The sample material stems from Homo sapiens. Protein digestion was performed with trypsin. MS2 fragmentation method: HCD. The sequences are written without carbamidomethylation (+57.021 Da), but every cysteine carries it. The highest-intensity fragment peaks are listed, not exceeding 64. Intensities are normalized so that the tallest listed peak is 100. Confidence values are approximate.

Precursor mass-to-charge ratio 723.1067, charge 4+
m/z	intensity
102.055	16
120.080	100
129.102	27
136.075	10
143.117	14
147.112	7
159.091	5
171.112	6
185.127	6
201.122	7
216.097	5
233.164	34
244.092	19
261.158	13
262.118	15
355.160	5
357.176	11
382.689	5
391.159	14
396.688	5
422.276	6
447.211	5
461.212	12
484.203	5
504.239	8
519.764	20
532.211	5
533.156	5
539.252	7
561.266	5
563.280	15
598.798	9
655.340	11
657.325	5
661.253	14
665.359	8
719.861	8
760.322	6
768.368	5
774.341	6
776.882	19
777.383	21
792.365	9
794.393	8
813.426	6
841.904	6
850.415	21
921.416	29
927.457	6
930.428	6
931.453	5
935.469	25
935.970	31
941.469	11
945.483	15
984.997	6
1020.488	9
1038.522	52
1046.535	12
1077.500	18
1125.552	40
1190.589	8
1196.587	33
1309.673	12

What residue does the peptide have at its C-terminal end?
Lysine, written K.

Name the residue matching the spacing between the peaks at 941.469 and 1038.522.
The gap amounts to 97.053; the matching residue is proline (P) at residue mass 97.053.

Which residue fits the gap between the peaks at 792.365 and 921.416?
With a residue mass of 129.043, glutamate (E) matches the gap of 129.051.

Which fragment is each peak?
mz,ion
147.112,y1 +K
422.276,y3 +FK
665.359,y5 +NE
941.469,y7 +FE
1038.522,y8 +P
519.764,y8++
1125.552,y9 +S
563.280,y9++
1196.587,y10 +A
598.798,y10++
1309.673,y11 +L
655.340,y11++
719.861,y12++ +E
776.882,y13++ +N
850.415,y14++ +F
935.469,y16++ +GL
984.997,y17++ +V
261.158,b2 +FL
792.365,b6
396.688,b6++
921.416,b7 +E
461.212,b7++
1077.500,b9 +VG
539.252,b9++
1190.589,b10 +L
129.102,y1-H2O
768.368,y13-NH3++
841.904,y14-NH3++
233.164,a2
143.117,internal GL-CO
171.112,internal GL
185.127,internal LA
216.097,internal NE-CO
244.092,internal NE
262.118,internal FN
357.176,internal NEL
391.159,internal FNE
102.055,imm. E
120.080,imm. F
777.383,y13++ 13C
935.970,y16++ 13C

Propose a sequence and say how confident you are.
- FLKNCEEVGLFNELASPFENEFKK (99%)

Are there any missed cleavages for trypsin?
After K3 and K23; 2 in total.